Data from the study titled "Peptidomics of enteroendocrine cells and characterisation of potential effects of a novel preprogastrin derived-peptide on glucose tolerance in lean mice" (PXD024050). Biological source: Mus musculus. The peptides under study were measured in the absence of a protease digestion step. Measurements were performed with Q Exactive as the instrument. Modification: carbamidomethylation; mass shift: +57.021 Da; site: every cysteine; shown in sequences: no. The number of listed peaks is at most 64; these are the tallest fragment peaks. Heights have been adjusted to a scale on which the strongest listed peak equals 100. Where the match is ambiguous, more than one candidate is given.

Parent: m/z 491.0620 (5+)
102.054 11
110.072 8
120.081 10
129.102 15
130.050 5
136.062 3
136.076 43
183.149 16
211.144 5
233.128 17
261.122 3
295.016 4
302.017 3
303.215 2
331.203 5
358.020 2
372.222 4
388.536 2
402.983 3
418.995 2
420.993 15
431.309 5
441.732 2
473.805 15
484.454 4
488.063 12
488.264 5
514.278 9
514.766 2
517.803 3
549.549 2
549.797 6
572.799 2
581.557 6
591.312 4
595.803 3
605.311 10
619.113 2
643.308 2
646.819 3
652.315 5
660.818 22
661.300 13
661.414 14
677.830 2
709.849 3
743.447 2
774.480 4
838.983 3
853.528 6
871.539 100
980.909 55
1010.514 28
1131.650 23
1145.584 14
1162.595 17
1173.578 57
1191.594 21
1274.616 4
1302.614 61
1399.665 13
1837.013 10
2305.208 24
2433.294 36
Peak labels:
m/z 303.215: y2
m/z 431.309: y3
m/z 331.203: y5++
m/z 774.480: y6
m/z 871.539: y7
m/z 517.803: y8++
m/z 1131.650: y9
m/z 514.766: b8++
m/z 1191.594: b9
m/z 660.818: b10++
m/z 2305.208: b18
m/z 129.102: y1-H2O
m/z 853.528: y7-H2O
m/z 514.278: b4-H2O
m/z 441.732: b7-H2O++
m/z 1010.514: b8-H2O
m/z 1173.578: b9-H2O
m/z 1302.614: b10-H2O
m/z 652.315: b10-NH3++
m/z 1399.665: b11-H2O
m/z 102.054: a1
m/z 183.149: internal PI-CO
m/z 211.144: internal PI
m/z 233.128: internal PY-CO
m/z 261.122: internal PY
m/z 120.081: imm(F)
m/z 136.076: imm(Y)
Putative IDs:
* EVRFPDRQYEPYPITEKRK	0.99
Elemental formula: C111H171N31O32 | Error: +1.2 ppm | Matched intensity: 63% | Bonds covered: 10 of 18 | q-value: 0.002 | Measured neutral mass: 2450.274 Da